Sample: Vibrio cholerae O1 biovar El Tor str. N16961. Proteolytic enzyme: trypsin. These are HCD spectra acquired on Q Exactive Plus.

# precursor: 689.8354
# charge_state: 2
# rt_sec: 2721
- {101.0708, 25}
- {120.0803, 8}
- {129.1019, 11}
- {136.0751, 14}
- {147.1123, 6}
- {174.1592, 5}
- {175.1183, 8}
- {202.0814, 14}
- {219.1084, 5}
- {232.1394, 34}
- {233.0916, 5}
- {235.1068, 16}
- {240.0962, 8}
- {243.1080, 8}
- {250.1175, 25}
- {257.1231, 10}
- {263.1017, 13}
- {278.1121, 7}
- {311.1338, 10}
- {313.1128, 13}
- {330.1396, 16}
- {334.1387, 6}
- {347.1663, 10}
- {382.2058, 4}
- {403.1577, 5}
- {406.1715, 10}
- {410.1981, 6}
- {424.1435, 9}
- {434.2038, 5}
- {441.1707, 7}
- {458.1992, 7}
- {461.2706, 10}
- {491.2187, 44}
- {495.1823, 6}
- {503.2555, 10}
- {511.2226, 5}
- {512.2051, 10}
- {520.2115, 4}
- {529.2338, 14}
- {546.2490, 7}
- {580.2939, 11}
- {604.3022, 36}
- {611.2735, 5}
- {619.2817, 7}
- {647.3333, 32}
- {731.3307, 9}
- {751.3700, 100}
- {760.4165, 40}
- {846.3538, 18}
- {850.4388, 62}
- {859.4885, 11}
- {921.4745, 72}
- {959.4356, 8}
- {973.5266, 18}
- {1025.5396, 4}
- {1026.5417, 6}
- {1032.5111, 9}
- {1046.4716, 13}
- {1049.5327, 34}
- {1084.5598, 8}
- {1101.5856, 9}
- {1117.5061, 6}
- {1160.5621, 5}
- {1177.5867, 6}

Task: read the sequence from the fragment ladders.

Precursor: m/z 689.8354; charge: 2+; neutral mass: 1377.656 Da.

y series | from C-terminus | start H2O + H+ (19.018):
y1 175.1183: +156.1005 = R
y2 232.1394: +57.0211 = G
y3 347.1663: +115.0269 = D
y5 491.2187: +144.0524 = a mass that would fit G + S
y6 604.3022: +113.0835 = L/I
y7 751.3700: +147.0678 = F
y8 850.4388: +99.0688 = V
y9 921.4745: +71.0357 = A
y10 1049.5327: +128.0582 = Q
y11 1177.5867: +128.0540 = Q
From the last y ion to the whole peptide (MH+): 201.08 = a mass that would fit N + S

b series read N-terminus first; origin at a proton (1.007):
b2 202.0814: +201.0741 = a mass that would fit N + S
b3 330.1396: +128.0582 = Q
b4 458.1992: +128.0596 = Q
b5 529.2338: +71.0346 = A
b? 1032.5111: +503.2773 = a gap of unknown composition
Subtracting water and the last b ion from MH+: 328.14 = a gap of unknown composition

From these steps alone: [201.0741 Da]QQAVFL[144.0524 Da]DGR. Leu and Ile weigh the same, so both are written L.

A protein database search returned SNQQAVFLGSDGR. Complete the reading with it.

201.0741 = SN (calculated 201.075)
144.0524 = GS (calculated 144.053)
Whole peptide: calculated 1377.664 Da, measured 1377.656.

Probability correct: 99%
Matched peaks:
751.3700  y7+
921.4745  y9+
850.4388  y8+
491.2187  y5+
604.3022  y6+
232.1394  y2+
1049.5327  y10+
101.0708  imm(Q)
330.1396  b3+
202.0814  b2+
529.2338  b5+
313.1128  b3-NH3+
580.2939  y11-H2O++
257.1231  int. QQ
347.1663  y3+
512.2051  b5-NH3+
1032.5111  b10+
243.1080  int. NQ
175.1183  y1+
120.0803  imm(F)
458.1992  b4+
441.1707  b4-NH3+
1177.5867  y11+
511.2226  b5-H2O+
1160.5621  y11-NH3+
611.2735  b6-NH3+